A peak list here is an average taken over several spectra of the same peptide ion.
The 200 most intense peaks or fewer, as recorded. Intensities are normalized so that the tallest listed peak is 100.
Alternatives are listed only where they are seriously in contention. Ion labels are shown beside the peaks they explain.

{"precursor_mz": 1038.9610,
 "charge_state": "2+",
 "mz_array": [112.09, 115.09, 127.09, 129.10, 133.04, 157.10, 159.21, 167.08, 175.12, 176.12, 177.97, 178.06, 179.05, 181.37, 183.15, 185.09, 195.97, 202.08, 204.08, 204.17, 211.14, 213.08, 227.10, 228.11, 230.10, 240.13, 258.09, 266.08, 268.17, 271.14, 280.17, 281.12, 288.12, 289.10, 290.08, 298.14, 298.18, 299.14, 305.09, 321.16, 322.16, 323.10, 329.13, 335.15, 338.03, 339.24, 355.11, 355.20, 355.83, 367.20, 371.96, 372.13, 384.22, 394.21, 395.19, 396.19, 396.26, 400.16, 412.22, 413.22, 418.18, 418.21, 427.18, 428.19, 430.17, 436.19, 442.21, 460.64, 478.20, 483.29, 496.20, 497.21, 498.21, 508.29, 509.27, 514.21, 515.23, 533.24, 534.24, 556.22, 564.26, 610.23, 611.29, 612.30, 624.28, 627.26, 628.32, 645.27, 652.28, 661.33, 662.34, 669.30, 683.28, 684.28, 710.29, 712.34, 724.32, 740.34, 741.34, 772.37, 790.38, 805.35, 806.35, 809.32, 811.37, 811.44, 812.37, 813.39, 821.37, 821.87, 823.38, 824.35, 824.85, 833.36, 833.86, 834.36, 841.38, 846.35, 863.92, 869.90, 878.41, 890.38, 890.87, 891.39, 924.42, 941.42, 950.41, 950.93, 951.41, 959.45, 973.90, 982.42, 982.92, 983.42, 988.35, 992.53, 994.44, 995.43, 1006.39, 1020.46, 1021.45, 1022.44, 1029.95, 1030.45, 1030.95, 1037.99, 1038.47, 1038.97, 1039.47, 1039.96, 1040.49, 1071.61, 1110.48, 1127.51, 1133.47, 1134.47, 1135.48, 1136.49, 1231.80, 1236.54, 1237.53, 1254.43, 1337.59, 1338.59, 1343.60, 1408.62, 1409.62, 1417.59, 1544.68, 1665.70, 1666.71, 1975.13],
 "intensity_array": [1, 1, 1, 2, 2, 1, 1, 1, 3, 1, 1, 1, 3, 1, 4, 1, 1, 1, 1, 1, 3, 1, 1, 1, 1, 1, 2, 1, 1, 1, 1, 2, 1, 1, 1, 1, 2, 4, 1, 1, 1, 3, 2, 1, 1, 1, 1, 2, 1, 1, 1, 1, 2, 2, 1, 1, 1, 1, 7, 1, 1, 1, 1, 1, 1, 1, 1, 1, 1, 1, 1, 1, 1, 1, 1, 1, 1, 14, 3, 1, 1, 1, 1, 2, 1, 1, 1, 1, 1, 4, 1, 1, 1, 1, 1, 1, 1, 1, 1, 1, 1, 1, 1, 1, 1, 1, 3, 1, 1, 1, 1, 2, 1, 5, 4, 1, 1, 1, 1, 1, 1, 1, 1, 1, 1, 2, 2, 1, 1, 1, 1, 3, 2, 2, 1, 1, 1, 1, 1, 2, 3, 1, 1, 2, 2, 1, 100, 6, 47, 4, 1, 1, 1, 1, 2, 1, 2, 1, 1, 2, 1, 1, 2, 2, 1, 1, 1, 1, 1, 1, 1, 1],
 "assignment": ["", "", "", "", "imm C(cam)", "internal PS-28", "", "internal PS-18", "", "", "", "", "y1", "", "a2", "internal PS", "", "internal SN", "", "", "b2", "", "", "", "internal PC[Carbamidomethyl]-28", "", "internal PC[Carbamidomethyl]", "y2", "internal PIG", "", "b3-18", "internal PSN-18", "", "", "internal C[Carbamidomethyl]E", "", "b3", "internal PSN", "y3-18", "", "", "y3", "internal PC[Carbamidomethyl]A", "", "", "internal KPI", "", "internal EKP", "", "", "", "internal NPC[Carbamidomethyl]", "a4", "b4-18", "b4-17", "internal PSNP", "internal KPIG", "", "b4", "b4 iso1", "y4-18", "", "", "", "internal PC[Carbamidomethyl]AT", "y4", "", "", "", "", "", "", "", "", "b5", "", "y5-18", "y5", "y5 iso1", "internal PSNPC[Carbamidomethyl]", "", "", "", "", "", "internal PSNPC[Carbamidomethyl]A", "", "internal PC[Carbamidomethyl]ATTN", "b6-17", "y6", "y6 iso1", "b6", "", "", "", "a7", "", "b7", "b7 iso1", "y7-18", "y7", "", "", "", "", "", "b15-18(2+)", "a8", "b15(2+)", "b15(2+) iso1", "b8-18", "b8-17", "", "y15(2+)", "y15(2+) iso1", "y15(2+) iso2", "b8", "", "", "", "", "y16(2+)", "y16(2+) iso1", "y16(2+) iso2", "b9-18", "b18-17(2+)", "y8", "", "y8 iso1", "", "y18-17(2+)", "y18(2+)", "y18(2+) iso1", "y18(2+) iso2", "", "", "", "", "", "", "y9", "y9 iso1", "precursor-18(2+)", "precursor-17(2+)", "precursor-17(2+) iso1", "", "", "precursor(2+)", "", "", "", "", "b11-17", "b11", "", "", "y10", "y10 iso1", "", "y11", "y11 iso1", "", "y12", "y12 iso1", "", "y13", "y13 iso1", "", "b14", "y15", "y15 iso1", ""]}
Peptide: LPSNPC[Carbamidomethyl]ATTNAC[Carbamidomethyl]EKPIGSC[Carbamidomethyl], almost certain, 99%
Modifications: carbamidomethylation on C6, carbamidomethylation on C12 and carbamidomethylation on C19
Formula: C83H137N25O31S3
Cleavages seen: 18 of 18
Protein match: Keratin, type I cuticular Ha3-II (KRT33B, Q14525)

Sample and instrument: Sampled organism(s): Homo sapiens. The fragments were produced by HCD.